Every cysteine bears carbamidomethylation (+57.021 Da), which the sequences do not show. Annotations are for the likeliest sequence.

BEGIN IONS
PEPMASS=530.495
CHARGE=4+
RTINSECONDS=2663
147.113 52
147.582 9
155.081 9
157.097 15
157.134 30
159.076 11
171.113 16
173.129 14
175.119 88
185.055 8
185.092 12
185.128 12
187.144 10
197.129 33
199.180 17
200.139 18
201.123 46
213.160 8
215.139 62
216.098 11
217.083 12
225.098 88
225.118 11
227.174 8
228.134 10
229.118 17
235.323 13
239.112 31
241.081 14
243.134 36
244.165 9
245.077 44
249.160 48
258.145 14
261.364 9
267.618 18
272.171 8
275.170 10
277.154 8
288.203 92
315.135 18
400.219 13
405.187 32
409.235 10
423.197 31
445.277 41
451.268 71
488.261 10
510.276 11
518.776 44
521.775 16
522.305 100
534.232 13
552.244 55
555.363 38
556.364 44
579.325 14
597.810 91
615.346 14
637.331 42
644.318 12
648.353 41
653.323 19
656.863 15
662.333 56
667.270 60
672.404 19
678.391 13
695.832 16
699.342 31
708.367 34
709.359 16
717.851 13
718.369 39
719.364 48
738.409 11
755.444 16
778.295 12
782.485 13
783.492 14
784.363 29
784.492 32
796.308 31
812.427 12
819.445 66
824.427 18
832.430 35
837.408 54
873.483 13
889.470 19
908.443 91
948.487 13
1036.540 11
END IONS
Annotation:
ion	m/z
y1	175.119
y2	288.203
y3	451.268
y4	522.305
y5	637.331
y6	708.367
y7	837.408
y8	908.443
y9	1036.540
y9++	518.776
y11++	597.810
y12++	662.333
y14++	784.363
b2	225.098
b4	423.197
b5	552.244
b6	667.270
b7	796.308
y12-H2O++	653.323
y13-H2O++	717.851
b4-H2O	405.187
b5-H2O	534.232
b5-H2O++	267.618
b7-H2O	778.295
internal-SP-CO	157.097
internal-SA	159.076
internal-SP	185.092
internal-AK	200.139
internal-ES	217.083
internal-ED	245.077
internal-YI-CO	249.160
internal-YI	277.154
internal-AKAE	400.219
Likeliest peptide: HSPTEDEESAKAEADAYIR
Confidence: 99%
Modified residues: none
Formula: C88H135N25O36
Calculated mass: 2117.9502 Da
Explained intensity: 52%
Backbone bonds with an ion: 15 of 18
Protein: Microtubule-associated protein 1B (MAP1B, P46821)

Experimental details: Organisms in this study: Homo sapiens and Mus musculus. The proteins had been digested by trypsin. Peptides were fragmented with HCD and the spectra were recorded on Q Exactive.